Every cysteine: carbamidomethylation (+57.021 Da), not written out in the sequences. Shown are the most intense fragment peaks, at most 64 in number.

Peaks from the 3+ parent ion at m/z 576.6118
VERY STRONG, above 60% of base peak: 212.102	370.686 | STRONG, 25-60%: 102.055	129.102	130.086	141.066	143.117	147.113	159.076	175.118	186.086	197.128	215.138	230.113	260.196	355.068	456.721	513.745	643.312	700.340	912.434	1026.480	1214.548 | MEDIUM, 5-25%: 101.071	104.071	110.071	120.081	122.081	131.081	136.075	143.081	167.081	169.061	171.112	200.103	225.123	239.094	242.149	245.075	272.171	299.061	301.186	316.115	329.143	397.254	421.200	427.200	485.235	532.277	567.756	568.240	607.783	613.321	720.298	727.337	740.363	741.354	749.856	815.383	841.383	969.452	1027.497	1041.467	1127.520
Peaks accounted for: 147.113 is y1 | 260.196 is y2 | 397.254 is y3 | 613.321 is y5 | 815.383 is y7 | 912.434 is y8 | 456.721 is y8++ | 969.452 is y9 | 485.235 is y9++ | 1026.480 is y10 | 513.745 is y10++ | 1127.520 is y11 | 1214.548 is y12 | 607.783 is y12++ | 749.856 is y15++ | 159.076 is b2 | 230.113 is b3 | 129.102 is y1-H2O | 130.086 is y1-NH3 | 141.066 is b2-H2O | 212.102 is b3-H2O | 741.354 is b9-H2O | 131.081 is a2 | 143.117 is internal-AV-CO | 171.112 is internal-AV | 186.086 is internal-GQ | 101.071 is imm. Q | 102.055 is imm. E | 110.071 is imm. H
Top candidate: ASAVGQSTGGPDSSEHLK, 0.99
Mods: none
Formula: C70H114N22O29
Calculated monoisotopic mass: 1726.8122 Da
Error: +0.8 ppm
Intensity explained: 55%
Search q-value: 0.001
Peptide ends: one end was not made by the enzyme
Residues whose order the peaks leave open: A1-S2, V4-Q6, D12-S13, S14-E15

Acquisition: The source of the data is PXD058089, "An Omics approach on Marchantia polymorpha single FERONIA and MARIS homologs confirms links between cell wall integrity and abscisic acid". The biological source of the sample is Marchantia polymorpha. Conditions of this sample: run type: fraction series; material: thallus with rhizoids; pooled conditions: Tak-1, Tak-2, Mpfer-1, Mpmri-1; extract: strong cation exchange fractionation; fraction: SCX fraction 6. Digestion protease: trypsin. Acquisition: HCD on Q Exactive Plus.